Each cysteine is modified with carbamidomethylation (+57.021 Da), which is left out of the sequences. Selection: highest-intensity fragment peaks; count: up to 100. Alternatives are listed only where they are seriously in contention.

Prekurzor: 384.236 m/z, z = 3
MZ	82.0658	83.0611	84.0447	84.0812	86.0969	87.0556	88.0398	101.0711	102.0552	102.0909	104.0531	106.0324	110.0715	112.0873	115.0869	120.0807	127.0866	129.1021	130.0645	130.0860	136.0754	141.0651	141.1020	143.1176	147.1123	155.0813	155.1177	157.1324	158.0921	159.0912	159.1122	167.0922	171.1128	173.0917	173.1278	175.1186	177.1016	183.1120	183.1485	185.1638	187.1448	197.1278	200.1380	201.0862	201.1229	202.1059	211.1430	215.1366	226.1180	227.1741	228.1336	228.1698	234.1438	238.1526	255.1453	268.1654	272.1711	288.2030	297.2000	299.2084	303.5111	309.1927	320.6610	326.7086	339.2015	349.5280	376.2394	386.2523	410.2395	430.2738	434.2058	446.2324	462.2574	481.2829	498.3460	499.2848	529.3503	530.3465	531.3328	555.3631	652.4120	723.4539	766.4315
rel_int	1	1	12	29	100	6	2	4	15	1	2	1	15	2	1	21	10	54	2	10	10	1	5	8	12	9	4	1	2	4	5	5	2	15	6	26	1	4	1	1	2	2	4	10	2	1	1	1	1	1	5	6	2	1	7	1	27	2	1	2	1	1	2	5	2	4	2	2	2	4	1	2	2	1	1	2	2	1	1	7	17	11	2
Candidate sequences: {"AEVKAPGIIPR": 0.99}
Modified residues: none | Formula: C52H91N15O14 | Theoretical neutral mass: 1149.6870 Da | Share of listed intensity explained: 61% | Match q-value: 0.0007 | Observed mass: 1149.686 Da | Stretches of unproven order: A1-E2, V3-K4
Fragment matches: 175.1186 [y1 +R], 272.1711 [y2 +P], 498.3460 [y4 +II], 555.3631 [y5 +G], 652.4120 [y6 +P], 326.7086 [y6++], 723.4539 [y7 +A], 201.0862 [b2 +AE], 499.2848 [b5 +VKA], 766.4315 [b8 +PGI], 158.0921 [y1-NH3], 255.1453 [y2-NH3], 531.3328 [y10-H2O++], 410.2395 [b4-H2O], 481.2829 [b5-H2O], 173.0917 [a2], 127.0866 [int. PG-CO], 143.1176 [int. GI-CO], 155.0813 [int. PG], 171.1128 [int. GI], 183.1485 [int. IP-CO], 200.1380 [int. KA], 211.1430 [int. IP], 226.1180 [int. APG], 227.1741 [int. II], 228.1698 [int. VK], 268.1654 [int. PGI], 299.2084 [int. VKA], 339.2015 [int. APGI], 84.0447 [imm E-H2O], 84.0812 [imm K-NH3], 86.0969 [imm L/I], 102.0552 [imm E], 112.0873 [imm R-NH3]

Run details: Derived from Phaeodactylum tricornutum. Conditions of this sample: material: cells. Peptides were produced with trypsin as the protease. The instrument in this experiment was Q Exactive Plus.